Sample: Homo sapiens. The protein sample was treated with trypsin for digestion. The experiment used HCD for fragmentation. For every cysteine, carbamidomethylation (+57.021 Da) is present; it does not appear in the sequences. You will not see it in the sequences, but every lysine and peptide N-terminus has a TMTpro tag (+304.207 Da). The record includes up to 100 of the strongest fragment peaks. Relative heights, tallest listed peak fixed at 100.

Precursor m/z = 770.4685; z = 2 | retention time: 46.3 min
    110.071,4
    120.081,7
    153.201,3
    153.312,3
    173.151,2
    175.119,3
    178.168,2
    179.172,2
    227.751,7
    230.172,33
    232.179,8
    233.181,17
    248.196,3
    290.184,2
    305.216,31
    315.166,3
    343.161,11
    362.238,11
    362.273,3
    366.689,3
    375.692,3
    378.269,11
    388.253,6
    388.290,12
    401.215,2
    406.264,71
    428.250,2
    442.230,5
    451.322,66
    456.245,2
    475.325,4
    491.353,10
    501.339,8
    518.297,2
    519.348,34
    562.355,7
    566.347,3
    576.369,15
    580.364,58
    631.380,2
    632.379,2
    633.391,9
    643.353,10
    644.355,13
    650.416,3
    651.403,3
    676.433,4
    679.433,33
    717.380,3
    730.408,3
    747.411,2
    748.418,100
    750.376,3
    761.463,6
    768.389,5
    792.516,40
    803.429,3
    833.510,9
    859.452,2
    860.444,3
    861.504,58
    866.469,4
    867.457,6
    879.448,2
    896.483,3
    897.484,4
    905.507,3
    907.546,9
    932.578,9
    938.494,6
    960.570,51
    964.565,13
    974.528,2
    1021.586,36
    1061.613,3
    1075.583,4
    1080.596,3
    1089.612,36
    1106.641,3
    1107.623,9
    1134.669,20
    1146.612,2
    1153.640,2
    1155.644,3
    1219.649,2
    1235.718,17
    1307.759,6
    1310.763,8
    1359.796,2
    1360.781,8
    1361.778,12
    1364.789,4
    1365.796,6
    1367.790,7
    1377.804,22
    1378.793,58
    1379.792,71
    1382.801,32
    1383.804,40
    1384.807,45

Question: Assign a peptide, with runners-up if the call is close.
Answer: TIGGDLVEK
Assignment confidence: confident, 99%
Close rivals: none found

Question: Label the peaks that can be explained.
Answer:
m/z 305.216: cleaved tag
m/z 343.161: IGGD internal
m/z 378.269: a1
m/z 406.264: b1
m/z 451.322: y1
m/z 491.353: a2
m/z 501.339: b2-H2O
m/z 519.348: b2
m/z 562.355: y2-H2O
m/z 576.369: b3
m/z 580.364: y2
m/z 633.391: b4
m/z 679.433: y3
m/z 730.408: b5-H2O
m/z 748.418: b5
m/z 761.463: precursor-H2O++
m/z 792.516: y4
m/z 833.510: a6
m/z 861.504: b6
m/z 907.546: y5
m/z 932.578: a7
m/z 960.570: b7
m/z 964.565: y6
m/z 1021.586: y7
m/z 1061.613: a8
m/z 1089.612: b8
m/z 1134.669: y8

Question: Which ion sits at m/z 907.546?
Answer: m/z 907.546 represents y5, namely the last 5 residues (DLVEK), charge 1+.

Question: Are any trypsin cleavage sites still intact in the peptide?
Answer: Missed sites: 0.

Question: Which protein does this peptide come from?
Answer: Phenylalanine--tRNA ligase, mitochondrial (FARS2, O95363), residues 387 to 395.

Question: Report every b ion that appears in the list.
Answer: b1, b2, b3, b4, b5, b6, b7 and b8.